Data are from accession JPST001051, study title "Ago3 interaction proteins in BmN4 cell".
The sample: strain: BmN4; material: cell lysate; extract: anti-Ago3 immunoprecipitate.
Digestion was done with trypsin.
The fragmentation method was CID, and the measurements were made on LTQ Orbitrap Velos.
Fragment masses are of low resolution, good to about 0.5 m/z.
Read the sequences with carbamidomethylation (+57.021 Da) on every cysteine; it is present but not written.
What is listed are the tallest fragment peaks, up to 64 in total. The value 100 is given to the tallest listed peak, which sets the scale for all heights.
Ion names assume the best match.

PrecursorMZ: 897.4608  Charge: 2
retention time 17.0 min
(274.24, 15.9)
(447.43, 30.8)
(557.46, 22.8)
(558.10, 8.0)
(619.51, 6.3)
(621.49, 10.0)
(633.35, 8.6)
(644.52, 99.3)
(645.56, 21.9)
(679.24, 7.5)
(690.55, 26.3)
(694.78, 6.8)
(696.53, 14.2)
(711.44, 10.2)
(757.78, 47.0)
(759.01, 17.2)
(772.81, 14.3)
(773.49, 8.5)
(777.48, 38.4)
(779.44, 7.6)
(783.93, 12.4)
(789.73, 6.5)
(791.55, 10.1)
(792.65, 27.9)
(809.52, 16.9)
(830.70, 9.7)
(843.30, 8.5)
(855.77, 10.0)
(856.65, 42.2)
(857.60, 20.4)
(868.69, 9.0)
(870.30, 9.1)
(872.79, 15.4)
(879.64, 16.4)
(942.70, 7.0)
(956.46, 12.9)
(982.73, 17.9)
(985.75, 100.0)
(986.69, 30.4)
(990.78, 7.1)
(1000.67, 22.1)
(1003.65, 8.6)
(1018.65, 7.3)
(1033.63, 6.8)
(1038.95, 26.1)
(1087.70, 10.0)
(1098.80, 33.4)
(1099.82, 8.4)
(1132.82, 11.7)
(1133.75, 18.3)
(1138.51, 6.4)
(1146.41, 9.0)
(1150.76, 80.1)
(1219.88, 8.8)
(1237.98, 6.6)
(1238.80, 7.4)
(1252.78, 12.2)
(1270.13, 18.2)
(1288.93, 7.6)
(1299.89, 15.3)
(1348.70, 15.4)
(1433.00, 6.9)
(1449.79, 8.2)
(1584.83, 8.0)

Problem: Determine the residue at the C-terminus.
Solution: Arginine (R).

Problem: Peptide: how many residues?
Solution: The peptide has 16 residues.

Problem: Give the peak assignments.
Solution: 274.24 is y2 | 557.46 is y5 | 644.52 is y6 | 757.78 is y7 | 856.65 is y8 | 985.75 is y9 | 1098.80 is y10 | 1433.00 is y13 | 696.53 is b6 | 809.52 is b7 | 1150.76 is b10 | 1237.98 is b11 | 1252.78 is y12-NH3 | 791.55 is b7-H2O | 792.65 is b7-NH3 | 1132.82 is b10-H2O | 1133.75 is b10-NH3 | 645.56 is y6 M+1 | 857.60 is y8 M+1 | 986.69 is y9 M+1 | 1099.82 is y10 M+1

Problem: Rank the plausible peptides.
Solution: FVDYGNIEVISPADVR
Assignment confidence: 0.99

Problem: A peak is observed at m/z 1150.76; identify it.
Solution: The ion b10 gives the peak at m/z 1150.76; it corresponds to the first 10 residues (FVDYGNIEVI), charge 1+.

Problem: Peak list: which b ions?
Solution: b6, b7, b10 and b11.

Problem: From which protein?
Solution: RING finger protein 17 (A0A8R2AQT8), residues 1596 to 1611.